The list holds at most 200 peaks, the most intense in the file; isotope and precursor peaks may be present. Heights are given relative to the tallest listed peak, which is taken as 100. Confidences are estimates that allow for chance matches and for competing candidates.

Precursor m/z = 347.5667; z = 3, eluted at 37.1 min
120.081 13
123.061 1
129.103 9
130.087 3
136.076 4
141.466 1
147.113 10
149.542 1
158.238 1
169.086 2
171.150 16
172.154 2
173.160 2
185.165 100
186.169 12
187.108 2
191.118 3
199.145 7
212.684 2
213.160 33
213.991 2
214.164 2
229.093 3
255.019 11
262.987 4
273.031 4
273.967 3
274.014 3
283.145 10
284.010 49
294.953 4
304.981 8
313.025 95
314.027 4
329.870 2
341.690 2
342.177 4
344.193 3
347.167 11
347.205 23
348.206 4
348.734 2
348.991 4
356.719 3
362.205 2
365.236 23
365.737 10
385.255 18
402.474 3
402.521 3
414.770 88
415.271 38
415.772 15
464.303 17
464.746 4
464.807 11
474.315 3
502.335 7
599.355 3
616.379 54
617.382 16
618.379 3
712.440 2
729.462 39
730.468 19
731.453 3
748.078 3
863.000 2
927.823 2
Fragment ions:
185.165 → a2
414.770 → y7^2+
616.379 → y5
729.462 → y6
415.271 → y7^2+ iso1
213.160 → b2
365.236 → y6^2+
730.468 → y6 iso1
464.303 → y8^2+
171.150 → int(VV-28)
617.382 → y5 iso1
415.772 → y7^2+ iso2
186.169 → a2 iso1
464.807 → y8^2+ iso1
365.737 → y6^2+ iso1
147.113 → y1
129.103 → y1-18
502.335 → y4
199.145 → int(VV)
342.177 → int(LNN)
599.355 → y5-17
130.087 → y1-17
229.093 → int(NN)
356.719 → y6-17^2+
712.440 → y6-17
172.154 → int(VV-28) iso1
214.164 → b2 iso1
Leading candidate: LVVLNNLKK
Posterior probability: 99%
Modifications: none | Order not fixed by the main ion series: N6-K8

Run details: The biological source of the sample is Homo sapiens. The protease here was trypsin. Dissociation method: HCD.